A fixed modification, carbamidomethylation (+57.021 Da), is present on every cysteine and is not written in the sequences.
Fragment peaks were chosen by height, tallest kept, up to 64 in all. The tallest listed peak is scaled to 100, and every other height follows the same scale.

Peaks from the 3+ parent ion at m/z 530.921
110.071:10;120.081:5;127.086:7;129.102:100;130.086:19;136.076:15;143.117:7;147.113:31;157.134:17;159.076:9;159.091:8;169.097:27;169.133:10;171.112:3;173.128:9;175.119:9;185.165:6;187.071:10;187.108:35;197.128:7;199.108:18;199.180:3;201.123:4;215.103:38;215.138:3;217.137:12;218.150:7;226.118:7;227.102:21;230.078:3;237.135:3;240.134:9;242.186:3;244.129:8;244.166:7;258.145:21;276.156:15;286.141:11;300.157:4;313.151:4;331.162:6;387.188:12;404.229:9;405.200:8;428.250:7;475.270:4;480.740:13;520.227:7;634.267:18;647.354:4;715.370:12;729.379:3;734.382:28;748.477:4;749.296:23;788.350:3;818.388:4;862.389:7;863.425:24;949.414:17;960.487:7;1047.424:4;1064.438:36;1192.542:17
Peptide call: VDAIKDSLDNDEEK (confidence 99%)
PTMs: none | Molecular formula: C65H107N17O29 | Matched intensity: 54% | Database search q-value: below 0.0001 | From protein: RuBisCO large subunit-binding protein subunit beta, chloroplastic (LOC100777674, A0A0R0IU60) | Taxon: Glycine max | Neutral mass: 1589.741 Da | Order not shown by the fragments: V1-D2
Peak annotations:
110.071:10 <unassigned>;120.081:5 <unassigned>;127.086:7 <unassigned>;129.102:100 <y1-H2O+>;130.086:19 <y1-NH3+>;136.076:15 <unassigned>;143.117:7 <unassigned>;147.113:31 <y1+>;157.134:17 <unassigned>;159.076:9 <unassigned>;159.091:8 <unassigned>;169.097:27 <unassigned>;169.133:10 <unassigned>;171.112:3 <unassigned>;173.128:9 <unassigned>;175.119:9 <unassigned>;185.165:6 <unassigned>;187.071:10 <unassigned>;187.108:35 <a2+>;197.128:7 <unassigned>;199.108:18 <unassigned>;199.180:3 <unassigned>;201.123:4 <unassigned>;215.103:38 <b2+>;215.138:3 <unassigned>;217.137:12 <unassigned>;218.150:7 <unassigned>;226.118:7 <unassigned>;227.102:21 <unassigned>;230.078:3 <unassigned>;237.135:3 <unassigned>;240.134:9 <unassigned>;242.186:3 <unassigned>;244.129:8 <unassigned>;244.166:7 <unassigned>;258.145:21 <a3+>;276.156:15 <y2+>;286.141:11 <b3+>;300.157:4 <DAI internal>;313.151:4 <KDS-H2O internal>;331.162:6 <KDS internal>;387.188:12 <y3-H2O+>;404.229:9 <unassigned>;405.200:8 <y3+>;428.250:7 <DAIK internal>;475.270:4 <unassigned>;480.740:13 <unassigned>;520.227:7 <y4+>;634.267:18 <y5+>;647.354:4 <unassigned>;715.370:12 <unassigned>;729.379:3 <b7+>;734.382:28 <unassigned>;748.477:4 <unassigned>;749.296:23 <y6+>;788.350:3 <unassigned>;818.388:4 <unassigned>;862.389:7 <y7+>;863.425:24 <unassigned>;949.414:17 <y8+>;960.487:7 <unassigned>;1047.424:4 <y9-NH3+>;1064.438:36 <y9+>;1192.542:17 <y10+>
Further peaks fit a co-eluting peptide: VPESTAAWAK [z=2] - 197.128 b2+; 218.150 y2+; 404.229 y3+; 475.270 y4+; 647.354 y6+; 734.382 y7+; 863.425 y8+; 960.487 y9+

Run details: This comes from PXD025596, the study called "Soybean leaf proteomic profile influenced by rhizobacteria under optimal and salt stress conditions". This one is from Glycine max. Conditions of this sample: material: leaf; setting: growth chamber, vermiculite; time: 28 days after planting. The digestion used trypsin. Instrument of acquisition: Q Exactive HF.